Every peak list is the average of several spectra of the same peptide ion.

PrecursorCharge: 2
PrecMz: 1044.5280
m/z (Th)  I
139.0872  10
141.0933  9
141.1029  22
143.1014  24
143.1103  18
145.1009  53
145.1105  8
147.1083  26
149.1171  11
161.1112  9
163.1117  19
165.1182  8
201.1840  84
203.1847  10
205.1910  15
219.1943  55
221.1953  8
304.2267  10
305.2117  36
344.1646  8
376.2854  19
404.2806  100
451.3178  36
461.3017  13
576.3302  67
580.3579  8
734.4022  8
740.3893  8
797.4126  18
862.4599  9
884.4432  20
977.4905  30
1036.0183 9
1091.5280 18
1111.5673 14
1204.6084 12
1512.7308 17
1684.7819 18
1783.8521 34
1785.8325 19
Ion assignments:
y1+ 451.3178
y2+ 580.3579
y3+ 740.3893
y4+ 797.4126
y5+ 884.4432
y7+ 1111.5673
y11+ 1512.7308
y13+ 1684.7819
b1+ 404.2806
b2+ 461.3017
b3+ 576.3302
b5+ 734.4022
b6+ 862.4599
b7+ 977.4905
b8+ 1091.5280
b9+ 1204.6084
a1+ 376.2854
precursor-NH3++ 1036.0183
cleaved tag 305.2117
Top candidate: (+304.21)-VGDGTQDNLSGC(+57.02)EK(+304.21) 99%
Mods: an iTRAQ 8-plex tag on the N-terminus, carbamidomethylation on C12 and an iTRAQ 8-plex tag on K14
Molecular formula: C71[13C]14H142N24[15N]2O32S
Monoisotopic mass: 2087.0415 Da
Matched intensity: 50%
Cleavages seen: 12 of 13
Protein match: Aspartate--ammonia ligase (asnA, P00963)
Protein positions: 40-53
Species: Escherichia coli
Order not shown by the fragments: G4-T5

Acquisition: In terms of species, the sample is from Escherichia coli. These are HCD spectra.